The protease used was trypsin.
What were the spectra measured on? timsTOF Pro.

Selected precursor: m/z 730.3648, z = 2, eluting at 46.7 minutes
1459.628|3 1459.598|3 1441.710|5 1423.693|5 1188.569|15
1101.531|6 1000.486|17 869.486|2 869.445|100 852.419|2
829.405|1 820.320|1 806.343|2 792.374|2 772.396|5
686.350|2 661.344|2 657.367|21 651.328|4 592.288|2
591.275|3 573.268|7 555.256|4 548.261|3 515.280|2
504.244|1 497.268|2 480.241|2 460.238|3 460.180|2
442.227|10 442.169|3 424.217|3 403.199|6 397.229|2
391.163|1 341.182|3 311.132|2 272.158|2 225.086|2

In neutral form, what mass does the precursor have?
The m/z less the proton mass (1.00728), all multiplied by 2, is 1458.715 Da.

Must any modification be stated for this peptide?
No modification to report.

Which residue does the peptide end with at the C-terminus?
It is arginine (R).

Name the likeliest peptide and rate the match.
SALSTMPDGPQSLR
Match confidence: 99%

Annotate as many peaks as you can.
657.367	y6
772.396	y7
869.445	y8
1000.486	y9
1101.531	y10
1188.569	y11
651.328	y12++
272.158	b3
460.238	b5
591.275	b6
852.419	y8-NH3
341.182	b4-H2O
442.227	b5-H2O
573.268	b6-H2O

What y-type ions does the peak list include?
y6, y7, y8, y9, y10, y11 and y12.

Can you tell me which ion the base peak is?
Identity of m/z 869.445: y8 - the last 8 residues (PDGPQSLR), charge 1+.

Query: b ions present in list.
b3, b5 and b6.

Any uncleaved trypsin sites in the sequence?
Zero missed sites.